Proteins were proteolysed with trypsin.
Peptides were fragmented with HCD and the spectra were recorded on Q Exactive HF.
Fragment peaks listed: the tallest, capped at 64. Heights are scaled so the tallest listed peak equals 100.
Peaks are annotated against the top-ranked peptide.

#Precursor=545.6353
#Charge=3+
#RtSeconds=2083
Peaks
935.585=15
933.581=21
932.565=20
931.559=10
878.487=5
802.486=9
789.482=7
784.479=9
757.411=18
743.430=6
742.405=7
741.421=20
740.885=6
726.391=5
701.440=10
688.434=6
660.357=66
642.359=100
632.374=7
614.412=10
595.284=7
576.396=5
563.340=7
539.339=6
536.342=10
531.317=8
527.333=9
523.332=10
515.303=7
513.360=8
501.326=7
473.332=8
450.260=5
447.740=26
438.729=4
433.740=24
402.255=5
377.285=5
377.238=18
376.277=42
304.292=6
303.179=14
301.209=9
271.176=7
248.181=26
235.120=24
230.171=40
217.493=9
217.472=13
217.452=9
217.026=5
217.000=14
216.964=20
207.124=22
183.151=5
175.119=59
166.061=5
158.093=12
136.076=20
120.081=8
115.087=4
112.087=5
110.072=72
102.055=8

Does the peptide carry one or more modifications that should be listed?
Yes, record a TMT 6/10/11-plex tag on the N-terminus.

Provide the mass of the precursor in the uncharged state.
First m/z − 1.00728, then × 3: 1633.884 Da.

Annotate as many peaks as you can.
imm E at 102.055 | imm H at 110.072 | imm R-17 at 112.087 | imm F at 120.081 | y(1)-17 at 158.093 | y(1) at 175.119 | int(PH-28) at 207.124 | tag ion at 230.171 | int(PH) at 235.120 | y(2) at 303.179 | b(1) at 377.238 | b(6)-18^2 at 438.729 | b(6)^2 at 447.740 | b(3) at 531.317 | y(5) at 642.359 | b(4) at 660.357 | y(6) at 741.421 | b(5) at 757.411 | y(7) at 878.487

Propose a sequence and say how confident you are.
1) (+229.16)-FPGEPHVPLEQR	99%

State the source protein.
5', 3'-nucleotidase, cytosolic (Nt5c, D3ZWR1), residues 91 to 102.

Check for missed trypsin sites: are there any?
No.

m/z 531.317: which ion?
At m/z 531.317: b(3), corresponding to the first 3 residues (FPG), charge 1+.